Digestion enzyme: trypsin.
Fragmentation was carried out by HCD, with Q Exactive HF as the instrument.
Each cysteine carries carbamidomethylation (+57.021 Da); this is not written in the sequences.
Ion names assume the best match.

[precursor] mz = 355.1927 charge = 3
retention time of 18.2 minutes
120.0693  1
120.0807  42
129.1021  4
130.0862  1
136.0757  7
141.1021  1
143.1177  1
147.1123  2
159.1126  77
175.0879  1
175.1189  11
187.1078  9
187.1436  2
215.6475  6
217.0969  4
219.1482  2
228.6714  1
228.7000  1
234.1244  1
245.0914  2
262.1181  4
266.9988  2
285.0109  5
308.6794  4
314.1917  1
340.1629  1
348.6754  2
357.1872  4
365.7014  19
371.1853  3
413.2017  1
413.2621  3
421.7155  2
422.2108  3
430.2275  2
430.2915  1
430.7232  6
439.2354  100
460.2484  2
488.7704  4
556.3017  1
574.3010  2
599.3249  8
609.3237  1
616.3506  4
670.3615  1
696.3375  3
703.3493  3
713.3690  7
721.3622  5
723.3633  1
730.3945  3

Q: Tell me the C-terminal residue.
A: Residue: arginine (R).

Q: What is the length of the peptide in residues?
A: Its length is 9 residues.

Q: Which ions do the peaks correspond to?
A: 175.1189: y1, 430.2915: y3, 215.6475: y3 2+, 616.3506: y5, 308.6794: y5 2+, 730.3945: y6, 365.7014: y6 2+, 439.2354: y7 2+, 488.7704: y8 2+, 187.1078: b2, 314.1917: y2-NH3, 413.2621: y3-NH3, 599.3249: y5-NH3, 713.3690: y6-NH3, 357.1872: y6-NH3 2+, 430.2275: y7-H2O 2+, 430.7232: y7-NH3 2+, 159.1126: a2, 234.1244: internal-FN-CO, 262.1181: internal-FN, 120.0807: F immonium

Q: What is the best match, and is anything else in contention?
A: SVFNGEVRR - very high, 99%